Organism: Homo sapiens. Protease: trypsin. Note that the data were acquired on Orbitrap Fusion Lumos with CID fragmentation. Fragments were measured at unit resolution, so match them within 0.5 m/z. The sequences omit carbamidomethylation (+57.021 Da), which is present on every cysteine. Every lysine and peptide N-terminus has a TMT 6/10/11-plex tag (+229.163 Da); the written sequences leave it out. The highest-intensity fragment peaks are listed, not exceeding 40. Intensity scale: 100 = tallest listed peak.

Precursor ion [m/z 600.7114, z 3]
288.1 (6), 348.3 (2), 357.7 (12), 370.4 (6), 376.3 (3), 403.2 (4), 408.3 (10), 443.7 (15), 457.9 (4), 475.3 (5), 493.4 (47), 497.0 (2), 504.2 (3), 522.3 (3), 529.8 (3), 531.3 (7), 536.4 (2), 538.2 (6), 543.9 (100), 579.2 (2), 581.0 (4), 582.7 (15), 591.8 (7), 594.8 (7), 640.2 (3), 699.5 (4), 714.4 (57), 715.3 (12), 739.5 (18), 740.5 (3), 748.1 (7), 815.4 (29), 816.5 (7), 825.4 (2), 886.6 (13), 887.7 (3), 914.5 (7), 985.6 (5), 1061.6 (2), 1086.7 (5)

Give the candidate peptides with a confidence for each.
LLLAVFVTPLTDLR
Match confidence: high

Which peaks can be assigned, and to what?
y2+ (288.1) | y6++ (357.7) | y3+ (403.2) | y7++ (408.3) | b6++ (443.7) | y8++ (457.9) | b7++ (493.4) | y4+ (504.2) | y9-H2O++ (522.3) | y9++ (531.3) | b8++ (543.9) | y10++ (581.0) | b11++ (699.5) | y6+ (714.4) | y6+ isotope (715.3) | b5+ (739.5) | b5+ isotope (740.5) | b12-H2O++ (748.1) | y7+ (815.4) | y7+ isotope (816.5) | b6+ (886.6) | b6+ isotope (887.7) | y8+ (914.5) | b7+ (985.6) | y9+ (1061.6) | b8+ (1086.7)

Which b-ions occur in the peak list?
b5, b6, b7, b8 and b11.

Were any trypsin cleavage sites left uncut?
None present.

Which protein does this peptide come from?
DNA mismatch repair protein Msh2 (MSH2, P43246), residues 431 to 444.